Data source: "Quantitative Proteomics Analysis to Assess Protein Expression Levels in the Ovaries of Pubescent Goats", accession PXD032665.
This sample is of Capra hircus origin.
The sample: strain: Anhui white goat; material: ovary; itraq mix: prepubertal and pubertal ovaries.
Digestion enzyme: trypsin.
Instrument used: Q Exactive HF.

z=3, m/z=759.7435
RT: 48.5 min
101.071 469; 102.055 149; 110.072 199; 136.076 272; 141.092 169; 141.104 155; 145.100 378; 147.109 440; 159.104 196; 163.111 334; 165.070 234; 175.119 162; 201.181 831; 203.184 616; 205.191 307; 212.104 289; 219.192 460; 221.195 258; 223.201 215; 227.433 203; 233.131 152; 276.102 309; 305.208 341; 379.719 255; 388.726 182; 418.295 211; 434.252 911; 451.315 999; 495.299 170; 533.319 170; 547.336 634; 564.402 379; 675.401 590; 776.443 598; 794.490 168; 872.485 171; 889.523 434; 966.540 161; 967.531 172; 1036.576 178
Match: (+304.21)-EIQTLM(+15.99)QFGDTEIK(+304.21) 99%
Modified residues: an iTRAQ 8-plex tag on the N-terminus, oxidation on M6 and an iTRAQ 8-plex tag on K14 | Theoretical neutral mass: 2276.2184 Da | Precursor mass error: -4.3 ppm | Matched intensity: 42% | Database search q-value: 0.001 | Observed mass: 2276.209 Da
Assigned peaks:
101.071 → imm Q
102.055 → imm E
434.252 → b1
451.315 → y1
547.336 → b2
564.402 → y2
675.401 → b3
776.443 → b4
794.490 → y4
889.523 → b5
966.540 → y6
1036.576 → b6